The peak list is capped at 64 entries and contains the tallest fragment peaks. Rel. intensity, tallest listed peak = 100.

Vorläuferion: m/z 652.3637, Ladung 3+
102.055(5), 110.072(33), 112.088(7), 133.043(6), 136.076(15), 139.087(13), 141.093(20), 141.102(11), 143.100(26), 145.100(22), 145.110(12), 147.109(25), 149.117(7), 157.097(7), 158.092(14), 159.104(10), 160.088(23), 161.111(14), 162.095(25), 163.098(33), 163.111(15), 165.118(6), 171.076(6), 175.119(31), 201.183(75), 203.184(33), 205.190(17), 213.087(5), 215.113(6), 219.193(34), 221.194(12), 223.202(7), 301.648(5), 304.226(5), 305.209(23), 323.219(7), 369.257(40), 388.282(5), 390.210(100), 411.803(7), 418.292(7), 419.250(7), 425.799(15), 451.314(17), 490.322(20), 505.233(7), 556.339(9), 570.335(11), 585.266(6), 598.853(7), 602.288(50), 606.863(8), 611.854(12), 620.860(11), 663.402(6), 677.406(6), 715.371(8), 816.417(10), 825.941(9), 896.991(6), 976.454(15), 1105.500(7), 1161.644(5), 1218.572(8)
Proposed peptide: (+304.21)-K(+304.21)LEC(+57.02)TLPDGTGR, probability 99%
Modifications: an iTRAQ 8-plex tag on the N-terminus, an iTRAQ 8-plex tag on K1 and carbamidomethylation on C4
Chemical formula: C69[13C]14H143N23[15N]2O26S
Precursor mass error: -3.8 ppm
Cleavages seen: 9 of 11
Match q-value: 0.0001
Protein match: Nidogen-2 (NID2, Q14112)
Location: 1297-1308
Residues the ladder does not order: G9-G11
Interpreted peaks: 175.119 [y1+ +R]; 390.210 [y4+ +GTG]; 505.233 [y5+ +D]; 602.288 [y6+ +P]; 301.648 [y6++]; 715.371 [y7+ +L]; 816.417 [y8+ +T]; 976.454 [y9+ +C(+57.02)]; 1105.500 [y10+ +E]; 1218.572 [y11+ +L]; 369.257 [b1++ +(+304.21)-K(+304.21)]; 425.799 [b2++ +L]; 490.322 [b3++ +E]; 570.335 [b4++ +C(+57.02)]; 620.860 [b5++ +T]; 677.406 [b6++ +L]; 158.092 [y1-NH3+]; 215.113 [y2-NH3+]; 585.266 [y6-NH3+]; 611.854 [b5-H2O++]; 102.055 [Imm-E]; 112.088 [Imm-R-NH3]; 133.043 [Imm-C(cam)]

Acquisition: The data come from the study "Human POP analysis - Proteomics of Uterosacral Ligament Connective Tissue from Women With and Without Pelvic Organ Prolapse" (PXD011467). The sample derives from Homo sapiens. Digestion protease: trypsin. For these measurements the instrument was Q Exactive.